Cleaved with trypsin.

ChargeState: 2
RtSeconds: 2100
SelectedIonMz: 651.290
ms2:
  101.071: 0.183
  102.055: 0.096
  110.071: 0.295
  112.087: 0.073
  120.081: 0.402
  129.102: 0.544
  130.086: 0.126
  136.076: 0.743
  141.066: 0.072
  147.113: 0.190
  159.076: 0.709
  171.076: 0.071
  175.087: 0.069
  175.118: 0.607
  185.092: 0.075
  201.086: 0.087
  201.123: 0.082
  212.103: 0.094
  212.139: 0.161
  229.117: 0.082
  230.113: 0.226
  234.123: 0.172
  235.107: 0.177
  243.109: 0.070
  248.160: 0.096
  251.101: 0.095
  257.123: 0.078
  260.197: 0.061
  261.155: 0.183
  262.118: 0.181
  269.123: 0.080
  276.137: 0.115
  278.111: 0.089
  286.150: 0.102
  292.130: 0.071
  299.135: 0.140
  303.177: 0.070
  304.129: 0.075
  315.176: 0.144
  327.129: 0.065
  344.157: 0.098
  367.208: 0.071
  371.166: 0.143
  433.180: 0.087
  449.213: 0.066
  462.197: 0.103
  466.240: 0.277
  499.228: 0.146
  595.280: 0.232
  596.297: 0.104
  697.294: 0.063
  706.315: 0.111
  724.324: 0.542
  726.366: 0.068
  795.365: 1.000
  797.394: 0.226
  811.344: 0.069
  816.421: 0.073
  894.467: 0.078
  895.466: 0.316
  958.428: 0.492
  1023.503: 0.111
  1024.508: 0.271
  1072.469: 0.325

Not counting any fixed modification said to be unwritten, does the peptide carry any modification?
No reportable modification.

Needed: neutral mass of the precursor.
Subtract 1.00728 from the m/z and multiply the result by 2: 1300.565 Da.

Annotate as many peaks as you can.
795.365 -> y6 | 136.076 -> immonium Y | 159.076 -> b2 | 175.118 -> y1 | 724.324 -> y5 | 958.428 -> y7 | 1072.469 -> y8 | 466.240 -> y3 | 595.280 -> y4 | 230.113 -> b3 | 101.071 -> immonium Q | 235.107 -> int. YA | 706.315 -> y5-H2O | 286.150 -> y2-NH3 | 344.157 -> b4 | 102.055 -> immonium E | 212.103 -> b3-H2O | 278.111 -> int. NY | 201.086 -> int. AE | 112.087 -> immonium R-NH3 | 141.066 -> b2-H2O | 292.130 -> int. YQ | 243.109 -> int. GAN | 303.177 -> y2 | 449.213 -> y3-NH3 | 327.129 -> b4-NH3

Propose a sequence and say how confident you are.
TGANYAEEYQR
Confidence: high
Other possibilities: none

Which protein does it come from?
Troponin t, invertebrate, putative (A0A5K4EZE2), residues 281 to 291 (shared; other genes: 1).

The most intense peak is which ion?
The annotation at m/z 795.365 is y6, which stands for the last 6 residues (AEEYQR), charge 1+.